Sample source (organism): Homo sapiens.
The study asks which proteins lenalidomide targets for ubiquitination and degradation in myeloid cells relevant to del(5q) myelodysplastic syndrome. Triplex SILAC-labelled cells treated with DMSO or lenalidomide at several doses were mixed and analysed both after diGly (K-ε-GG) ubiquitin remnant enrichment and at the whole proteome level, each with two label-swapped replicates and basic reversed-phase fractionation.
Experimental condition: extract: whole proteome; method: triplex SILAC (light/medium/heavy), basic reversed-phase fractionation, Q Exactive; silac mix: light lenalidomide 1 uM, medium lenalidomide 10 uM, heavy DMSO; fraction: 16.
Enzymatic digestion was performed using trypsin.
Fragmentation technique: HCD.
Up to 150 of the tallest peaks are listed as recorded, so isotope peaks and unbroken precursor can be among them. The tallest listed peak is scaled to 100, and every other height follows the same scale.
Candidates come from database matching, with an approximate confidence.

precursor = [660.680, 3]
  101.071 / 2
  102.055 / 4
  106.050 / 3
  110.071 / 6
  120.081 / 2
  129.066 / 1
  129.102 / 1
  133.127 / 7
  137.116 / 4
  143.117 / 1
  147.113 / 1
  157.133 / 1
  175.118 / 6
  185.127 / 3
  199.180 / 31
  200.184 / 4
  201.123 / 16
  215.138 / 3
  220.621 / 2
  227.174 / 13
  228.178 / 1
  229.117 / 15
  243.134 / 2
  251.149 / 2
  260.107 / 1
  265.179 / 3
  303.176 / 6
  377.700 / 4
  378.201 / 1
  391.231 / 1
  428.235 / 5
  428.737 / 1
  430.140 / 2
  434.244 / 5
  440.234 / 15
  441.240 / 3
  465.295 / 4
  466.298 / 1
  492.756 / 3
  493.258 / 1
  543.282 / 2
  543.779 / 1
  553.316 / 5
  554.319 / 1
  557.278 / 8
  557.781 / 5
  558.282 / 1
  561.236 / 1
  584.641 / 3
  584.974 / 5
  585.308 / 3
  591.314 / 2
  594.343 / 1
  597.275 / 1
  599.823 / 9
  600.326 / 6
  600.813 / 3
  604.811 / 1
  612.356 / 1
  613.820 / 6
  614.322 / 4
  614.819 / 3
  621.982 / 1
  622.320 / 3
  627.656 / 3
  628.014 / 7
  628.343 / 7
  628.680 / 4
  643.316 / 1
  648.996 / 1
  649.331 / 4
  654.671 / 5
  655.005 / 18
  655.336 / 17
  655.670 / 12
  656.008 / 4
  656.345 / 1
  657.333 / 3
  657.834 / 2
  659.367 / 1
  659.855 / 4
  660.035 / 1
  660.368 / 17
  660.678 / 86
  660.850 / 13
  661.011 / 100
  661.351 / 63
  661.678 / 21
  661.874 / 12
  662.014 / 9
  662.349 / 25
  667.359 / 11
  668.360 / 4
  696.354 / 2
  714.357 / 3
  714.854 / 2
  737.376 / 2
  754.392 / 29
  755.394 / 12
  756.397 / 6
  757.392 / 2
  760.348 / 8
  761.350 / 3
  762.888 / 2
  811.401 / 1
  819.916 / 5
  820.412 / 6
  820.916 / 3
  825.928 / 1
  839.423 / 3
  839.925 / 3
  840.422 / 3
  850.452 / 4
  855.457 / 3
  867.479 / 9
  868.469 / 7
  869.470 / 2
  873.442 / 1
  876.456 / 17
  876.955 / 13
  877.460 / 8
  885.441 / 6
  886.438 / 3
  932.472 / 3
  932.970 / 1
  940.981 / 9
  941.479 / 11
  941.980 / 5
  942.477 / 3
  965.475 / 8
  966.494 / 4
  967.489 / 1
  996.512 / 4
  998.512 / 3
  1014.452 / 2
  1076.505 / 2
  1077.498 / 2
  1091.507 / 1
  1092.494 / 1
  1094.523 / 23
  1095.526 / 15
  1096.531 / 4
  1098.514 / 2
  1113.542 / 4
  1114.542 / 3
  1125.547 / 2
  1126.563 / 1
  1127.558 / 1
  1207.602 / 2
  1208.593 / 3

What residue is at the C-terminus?
R = arginine.

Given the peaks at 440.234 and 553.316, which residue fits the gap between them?
With a residue mass of 113.084, leucine or isoleucine (L/I) matches the gap of 113.082.

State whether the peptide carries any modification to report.
No, there is none to report.

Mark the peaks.
y1 +R 175.118; y2 +Q 303.176; y3 +H 440.234; y3++ 220.621; y4 +L 553.316; y5 +N 667.359; y6 +S 754.392; y6++ 377.700; y7 +I 867.479; y7++ 434.244; y8 +E 996.512; y12++ 762.888; y13++ +N 819.916; y14++ +I 876.456; y14+++ 584.641; y15++ +E 940.981; y15+++ 627.656; b2 +VE 229.117; b7 855.457; b7++ 428.235; b8++ +E 492.756; b9 +E 1113.542; b9++ 557.278; b10++ +I 613.820; b11++ +S 657.333; b12++ +N 714.357; b14++ +LH 839.423; y7-NH3 850.452; y13-NH3++ 811.401; y15-NH3++ 932.472; b8-H2O 966.494; b10-H2O++ 604.811; a2 201.123; p-H2O+++ 654.671; p-NH3+++ 655.005; p+++ 660.678; EI-CO internal 215.138; EI internal 243.134; LH internal 251.149; imm(Q) 101.071; imm(E) 102.055; imm(H) 110.071; y6++ iso1 378.201; b7++ iso1 428.737; y3 iso1 441.240; b8++ iso1 493.258; y4 iso1 554.319; b9++ iso1 557.781; b9++ iso2 558.282; y14+++ iso1 584.974; y14+++ iso2 585.308; b10++ iso1 614.322; b10++ iso2 614.819; p-NH3+++ iso1 655.336; p-NH3+++ iso2 655.670; p-NH3+++ iso3 656.008; b11++ iso1 657.834; p+++ iso1 661.011; p+++ iso2 661.351; y5 iso1 668.360; b12++ iso1 714.854; y6 iso1 755.394; y6 iso2 756.397; y13++ iso1 820.412; y13++ iso2 820.916; b14++ iso1 839.925; b14++ iso2 840.422; y14++ iso1 876.955; y14++ iso2 877.460; y15-NH3++ iso1 932.970; y15++ iso1 941.479; y15++ iso2 941.980; y15++ iso3 942.477; b8-H2O iso1 967.489; b9 iso1 1114.542

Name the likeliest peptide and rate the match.
1) VEINRKDEEISNLHQR (99%)